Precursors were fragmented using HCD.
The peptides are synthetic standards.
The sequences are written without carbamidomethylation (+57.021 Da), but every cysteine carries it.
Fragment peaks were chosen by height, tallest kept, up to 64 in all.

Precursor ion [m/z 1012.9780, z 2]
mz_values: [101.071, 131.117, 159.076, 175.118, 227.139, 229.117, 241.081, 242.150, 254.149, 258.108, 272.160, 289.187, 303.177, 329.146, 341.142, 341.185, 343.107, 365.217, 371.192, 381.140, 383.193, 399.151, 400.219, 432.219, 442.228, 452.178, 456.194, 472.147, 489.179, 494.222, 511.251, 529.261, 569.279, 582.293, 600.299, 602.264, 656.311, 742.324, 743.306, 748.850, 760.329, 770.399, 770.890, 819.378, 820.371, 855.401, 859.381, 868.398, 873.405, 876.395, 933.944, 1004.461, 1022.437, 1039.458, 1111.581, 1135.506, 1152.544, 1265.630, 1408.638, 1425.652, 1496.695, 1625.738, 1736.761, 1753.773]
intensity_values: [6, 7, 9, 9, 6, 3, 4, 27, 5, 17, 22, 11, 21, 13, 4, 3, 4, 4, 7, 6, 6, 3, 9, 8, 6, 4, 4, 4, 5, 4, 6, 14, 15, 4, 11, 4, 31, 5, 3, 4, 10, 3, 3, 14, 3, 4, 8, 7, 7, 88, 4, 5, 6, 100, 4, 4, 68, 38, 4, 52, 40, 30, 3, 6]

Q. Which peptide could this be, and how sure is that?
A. SALQEACLLYGYSHEQR, probability 0.99

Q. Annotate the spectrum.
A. {"y_1": 175.12, "y_2": 303.18, "y_3": 432.22, "y_4": 569.28, "y_5": 656.31, "y_6": 819.38, "y_7": 876.40, "y_8": 1039.46, "y_9": 1152.54, "y_10": 1265.63, "y_11": 1425.65, "y_12": 1496.70, "y_12²⁺": 748.85, "y_13": 1625.74, "y_15²⁺": 933.94, "b_2": 159.08, "b_3": 272.16, "b_4": 400.22, "b_5": 529.26, "b_6": 600.30, "b_7": 760.33, "b_8": 873.41, "y_8-NH3": 1022.44, "y_9-NH3": 1135.51, "y_11-NH3": 1408.64, "y_14-NH3": 1736.76, "y_14-H2O²⁺": 868.40, "b_3-H2O": 254.15, "b_4-NH3": 383.19, "b_5-H2O": 511.25, "b_6-H2O": 582.29, "b_7-H2O": 742.32, "b_7-NH3": 743.31, "b_8-H2O": 855.40, "precursor-NH3²⁺": 1004.46, "int. LQ": 242.15, "int. QE": 258.11, "int. QEA": 329.15, "int. LQE": 371.19, "int. ALQE": 442.23, "int. QEAC": 489.18, "Imm-Q": 101.07}

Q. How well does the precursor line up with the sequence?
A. The mass error is -0.4 ppm, as the calculated m/z is 1012.9784.

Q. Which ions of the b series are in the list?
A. b2, b3, b4, b5, b6, b7 and b8.

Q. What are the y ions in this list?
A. y1, y2, y3, y4, y5, y6, y7, y8, y9, y10, y11, y12, y13 and y15.

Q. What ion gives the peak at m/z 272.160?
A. m/z 272.160 corresponds to b_3, i.e. the first 3 residues (SAL), charge 1+.